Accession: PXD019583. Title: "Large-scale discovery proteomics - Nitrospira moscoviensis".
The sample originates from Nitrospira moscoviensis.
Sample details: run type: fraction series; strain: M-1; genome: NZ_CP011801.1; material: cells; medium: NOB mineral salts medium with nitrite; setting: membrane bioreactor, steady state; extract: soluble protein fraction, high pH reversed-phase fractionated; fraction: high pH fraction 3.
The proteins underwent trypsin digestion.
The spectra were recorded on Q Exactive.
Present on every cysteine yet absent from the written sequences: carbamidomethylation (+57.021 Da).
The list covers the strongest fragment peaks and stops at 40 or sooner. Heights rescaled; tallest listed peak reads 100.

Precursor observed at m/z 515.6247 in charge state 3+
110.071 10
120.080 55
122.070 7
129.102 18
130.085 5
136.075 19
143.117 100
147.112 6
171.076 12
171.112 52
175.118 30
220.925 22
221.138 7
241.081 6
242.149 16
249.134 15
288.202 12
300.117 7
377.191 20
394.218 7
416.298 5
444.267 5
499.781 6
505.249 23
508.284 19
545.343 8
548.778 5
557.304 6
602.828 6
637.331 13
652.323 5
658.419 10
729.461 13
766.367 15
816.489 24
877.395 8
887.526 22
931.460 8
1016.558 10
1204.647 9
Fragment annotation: a2 at 143.12, b2 at 171.11, y1 at 175.12, b3 at 242.15, y3 at 416.30, y8^2 at 444.27, y9-H2O^2 at 499.78, y4 at 545.34, y11^2 at 602.83, y5 at 658.42, y6 at 729.46, y7 at 816.49, y8 at 887.53, y11 at 1204.65
Hits: {"AVAVSTEASAIELKR": "99%"}
PTMs: none; Chemical formula: C66H117N19O23; Precursor mass error: -3.0 ppm; Explained intensity: 47%; Backbone bonds with an ion: 10 of 14; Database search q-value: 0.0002; Source protein: 1-deoxy-D-xylulose 5-phosphate reductoisomerase (dxr, A0A0K2GA35); Residues: 53-67; Precursor neutral mass: 1543.852 Da